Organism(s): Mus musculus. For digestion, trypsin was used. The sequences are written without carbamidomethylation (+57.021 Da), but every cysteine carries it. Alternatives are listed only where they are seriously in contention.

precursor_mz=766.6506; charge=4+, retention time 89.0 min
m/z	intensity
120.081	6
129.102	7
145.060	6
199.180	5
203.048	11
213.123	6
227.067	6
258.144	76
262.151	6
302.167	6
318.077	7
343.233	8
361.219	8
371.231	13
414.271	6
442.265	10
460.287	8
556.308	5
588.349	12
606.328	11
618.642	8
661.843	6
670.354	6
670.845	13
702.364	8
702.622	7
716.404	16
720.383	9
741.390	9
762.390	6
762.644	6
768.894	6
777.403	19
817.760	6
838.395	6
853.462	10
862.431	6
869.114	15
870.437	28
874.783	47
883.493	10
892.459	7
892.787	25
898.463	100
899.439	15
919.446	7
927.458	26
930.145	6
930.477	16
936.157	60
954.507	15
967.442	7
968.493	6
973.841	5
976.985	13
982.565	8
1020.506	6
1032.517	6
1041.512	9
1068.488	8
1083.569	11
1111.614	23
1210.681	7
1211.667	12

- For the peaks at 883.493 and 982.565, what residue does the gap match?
  The observed gap, 99.072, agrees with the residue mass of valine (V), 99.068.

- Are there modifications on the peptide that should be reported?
  No modification to report.

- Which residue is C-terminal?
  R = arginine.

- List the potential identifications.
  SGLLAGDRLVEVNGENVEKETHQQVVSR
Match confidence: high
Next best: n/a

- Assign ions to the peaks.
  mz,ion
145.060,b2
258.144,b3
262.151,y2
343.233,a4
361.219,y3
371.231,b4
414.271,a5
442.265,b5
460.287,y4
556.308,b11^2
588.349,y5
606.328,y10^2
618.642,y16^3
661.843,y11-18^2
670.845,y11^2
702.364,y25^4
716.404,y6
720.383,y12^2
762.390,prec-17^4
762.644,prec-17^4 13C
768.894,y13-17^2
777.403,y13^2
853.462,y7
870.437,y15^2
874.783,y23^3
883.493,b9
898.463,y24^3
927.458,y16^2
936.157,y25^3
954.507,y8
973.841,y26^3
976.985,y17^2
982.565,b10
1032.517,y18-18^2
1041.512,y18^2
1111.614,b11
1210.681,b12